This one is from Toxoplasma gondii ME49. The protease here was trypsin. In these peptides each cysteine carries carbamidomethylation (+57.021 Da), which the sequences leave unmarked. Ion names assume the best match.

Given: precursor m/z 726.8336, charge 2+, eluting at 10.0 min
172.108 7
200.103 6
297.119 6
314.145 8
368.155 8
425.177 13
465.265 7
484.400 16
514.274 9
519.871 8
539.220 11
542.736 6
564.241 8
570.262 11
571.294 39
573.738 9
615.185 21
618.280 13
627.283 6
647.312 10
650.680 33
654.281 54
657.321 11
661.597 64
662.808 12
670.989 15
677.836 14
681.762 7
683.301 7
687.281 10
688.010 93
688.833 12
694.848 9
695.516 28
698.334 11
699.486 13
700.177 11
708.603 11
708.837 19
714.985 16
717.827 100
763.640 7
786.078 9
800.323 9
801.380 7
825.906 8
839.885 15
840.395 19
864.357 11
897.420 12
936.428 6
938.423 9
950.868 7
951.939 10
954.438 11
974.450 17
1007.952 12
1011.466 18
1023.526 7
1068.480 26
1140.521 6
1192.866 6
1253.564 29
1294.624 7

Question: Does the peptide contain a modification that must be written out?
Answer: Yes, the peptide has deamidation on N12.

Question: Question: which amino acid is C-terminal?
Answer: Arginine, symbol R.

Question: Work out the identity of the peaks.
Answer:
172.108,a2
200.103,b2
297.119,b4-NH3
314.145,b4
368.155,b5-NH3
425.177,b6-NH3
514.274,y6
539.220,b8-NH3
570.262,y15++
571.294,y7
627.283,y17++
662.808,y18++
717.827,p-H2O++
840.395,y10
864.357,b12-H2O
897.420,y11
954.438,y12
1011.466,y13
1068.480,y14
1253.564,y17

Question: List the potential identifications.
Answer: QAGGAGGGGPGN(+0.98)GGPGGAR
Probability correct: 98%

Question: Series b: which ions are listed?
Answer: b2 and b4.

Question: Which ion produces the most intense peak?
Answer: Assignment for m/z 717.827: p-H2O++, i.e. the whole peptide after loss of water.

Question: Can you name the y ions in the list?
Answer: y6, y7, y10, y11, y12, y13, y14, y15, y17 and y18.